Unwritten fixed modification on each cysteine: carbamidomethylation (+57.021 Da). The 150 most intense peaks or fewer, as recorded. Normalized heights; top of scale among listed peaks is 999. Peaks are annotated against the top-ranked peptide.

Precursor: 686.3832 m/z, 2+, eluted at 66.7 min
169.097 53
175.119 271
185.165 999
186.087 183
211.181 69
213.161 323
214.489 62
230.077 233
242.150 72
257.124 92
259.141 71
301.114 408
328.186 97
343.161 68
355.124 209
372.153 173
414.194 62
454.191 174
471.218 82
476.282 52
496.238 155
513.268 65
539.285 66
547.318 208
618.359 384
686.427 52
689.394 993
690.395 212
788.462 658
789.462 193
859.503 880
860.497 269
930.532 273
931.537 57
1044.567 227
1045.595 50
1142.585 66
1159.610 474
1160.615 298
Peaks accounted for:
| m/z | ion |
|---|---|
| 175.119 | y1 |
| 476.282 | y4 |
| 547.318 | y5 |
| 618.359 | y6 |
| 689.394 | y7 |
| 788.462 | y8 |
| 859.503 | y9 |
| 930.532 | y10 |
| 1044.567 | y11 |
| 1159.610 | y12 |
| 213.161 | b2 |
| 328.186 | b3 |
| 513.268 | b5 |
| 259.141 | y2-NH3 |
| 1142.585 | y12-NH3 |
| 496.238 | b5-NH3 |
| 185.165 | a2 |
| 186.087 | internal NA |
| 230.077 | internal DN |
| 242.150 | internal AAV |
| 257.124 | internal NAA |
| 301.114 | internal DNA |
| 343.161 | internal IDN |
| 372.153 | internal DNAA |
| 690.395 | y7 isotope |
| 789.462 | y8 isotope |
| 931.537 | y10 isotope |
| 1160.615 | y12 isotope |
Assignment: VIDNAAVAAASLTR
Probability correct: 0.99
PTMs: none | Share of listed intensity explained: 88% | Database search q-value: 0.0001 | Measured neutral mass: 1370.752 Da

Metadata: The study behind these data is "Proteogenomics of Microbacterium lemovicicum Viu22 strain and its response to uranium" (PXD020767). Sample source (organism): Microbacterium sp. LEw-1055. The sample: strain: Viu22. Protease: trypsin. For these measurements the instrument was Q Exactive HF.